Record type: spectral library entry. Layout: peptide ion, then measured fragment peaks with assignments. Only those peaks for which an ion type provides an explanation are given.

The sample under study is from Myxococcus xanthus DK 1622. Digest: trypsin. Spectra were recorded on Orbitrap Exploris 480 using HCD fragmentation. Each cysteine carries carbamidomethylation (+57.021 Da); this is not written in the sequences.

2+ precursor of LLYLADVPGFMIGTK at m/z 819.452
1. pk 277.155 22 (internal-LY)
2. pk 302.149 8 (internal-PGF)
3. pk 305.182 8 (y3)
4. pk 390.239 43 (b3)
5. pk 418.269 6 (y4)
6. pk 433.188 5 (internal-PGFM)
7. pk 463.218 16 (internal-YLAD)
8. pk 549.310 6 (y5)
9. pk 832.433 10 (y8-H2O)
10. pk 850.447 100 (y8)
11. pk 949.521 21 (y9)
12. pk 1064.534 29 (y10)
13. pk 1135.585 44 (y11)
14. pk 1248.660 25 (y12)
15. pk 1411.737 12 (y13)
Confidence in the match: 99%

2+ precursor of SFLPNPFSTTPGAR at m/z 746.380
1. pk 348.196 8 (b3)
2. pk 400.232 19 (y4)
3. pk 467.244 37 (y9^2)
4. pk 501.281 6 (y5)
5. pk 572.791 59 (y11^2)
6. pk 602.335 8 (y6)
7. pk 629.333 19 (y12^2)
8. pk 689.360 26 (y7)
9. pk 836.429 10 (y8)
10. pk 933.480 100 (y9)
11. pk 1047.531 15 (y10)
12. pk 1144.574 84 (y11)
13. pk 1189.570 12 (b11)
Confidence in the match: 99%

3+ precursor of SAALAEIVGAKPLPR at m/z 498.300
1. pk 255.145 3 (y2-NH3)
2. pk 256.166 9 (internal-AAL)
3. pk 272.171 5 (y2)
4. pk 296.160 3 (internal-LAE-H2O)
5. pk 314.171 37 (internal-LAE)
6. pk 315.205 3 (a4)
7. pk 343.200 4 (b4)
8. pk 356.227 2 (internal-VGAK)
9. pk 369.734 9 (y7^2)
10. pk 385.206 21 (internal-ALAE)
11. pk 413.241 4 (internal-AEIV)
12. pk 419.271 22 (y8^2)
13. pk 427.257 6 (internal-LAEI)
14. pk 475.811 22 (y9^2)
15. pk 482.309 35 (y4)
16. pk 531.329 5 (y10-H2O^2)
17. pk 540.333 29 (y10^2)
18. pk 575.851 100 (y11^2)
19. pk 610.406 10 (y5)
20. pk 632.394 42 (y12^2)
21. pk 667.911 59 (y13^2)
22. pk 681.439 10 (y6)
23. pk 703.425 6 (y14^2)
24. pk 738.462 63 (y7)
25. pk 837.531 47 (y8)
26. pk 950.613 14 (y9)
27. pk 1079.654 6 (y10)
28. pk 1150.695 5 (y11)
Confidence in the match: 99%